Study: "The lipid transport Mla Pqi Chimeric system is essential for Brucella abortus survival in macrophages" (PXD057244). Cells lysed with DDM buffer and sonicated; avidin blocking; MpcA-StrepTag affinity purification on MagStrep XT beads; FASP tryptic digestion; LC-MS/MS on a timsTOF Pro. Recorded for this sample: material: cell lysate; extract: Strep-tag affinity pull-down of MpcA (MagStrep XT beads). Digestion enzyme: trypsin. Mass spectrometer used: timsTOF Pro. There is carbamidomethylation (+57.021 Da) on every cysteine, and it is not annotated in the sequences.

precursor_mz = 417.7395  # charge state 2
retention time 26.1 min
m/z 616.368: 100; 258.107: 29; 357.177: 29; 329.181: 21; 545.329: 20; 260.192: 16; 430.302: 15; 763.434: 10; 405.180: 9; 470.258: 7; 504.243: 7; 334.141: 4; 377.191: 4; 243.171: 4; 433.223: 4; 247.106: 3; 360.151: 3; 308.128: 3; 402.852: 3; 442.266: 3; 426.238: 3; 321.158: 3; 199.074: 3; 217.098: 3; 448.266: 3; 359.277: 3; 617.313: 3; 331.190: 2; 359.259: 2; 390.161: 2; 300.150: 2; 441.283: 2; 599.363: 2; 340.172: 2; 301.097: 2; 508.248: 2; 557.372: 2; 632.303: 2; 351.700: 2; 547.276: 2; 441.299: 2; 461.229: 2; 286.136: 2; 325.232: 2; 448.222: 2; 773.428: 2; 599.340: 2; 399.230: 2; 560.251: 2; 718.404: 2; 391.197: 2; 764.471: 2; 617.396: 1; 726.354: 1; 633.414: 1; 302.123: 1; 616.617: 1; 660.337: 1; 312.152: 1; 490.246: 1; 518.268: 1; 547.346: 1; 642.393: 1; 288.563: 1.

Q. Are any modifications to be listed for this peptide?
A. None.

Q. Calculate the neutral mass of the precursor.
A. 833.464 Da, the result of (m/z minus 1.00728) times 2.

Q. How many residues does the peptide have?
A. Residues: 8.

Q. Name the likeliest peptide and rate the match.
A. AFADAVIK 0.99

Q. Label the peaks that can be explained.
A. y2-NH3 at 243.171, ADA internal at 258.107, y2 at 260.192, FAD internal at 334.141, ADAV internal at 357.177, y3 at 359.259, b4 at 405.180, y4 at 430.302, y5 at 545.329, y6-NH3 at 599.340, y6 at 616.368, y7 at 763.434

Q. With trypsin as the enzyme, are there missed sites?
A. No missed sites.

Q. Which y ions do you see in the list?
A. y2, y3, y4, y5, y6 and y7.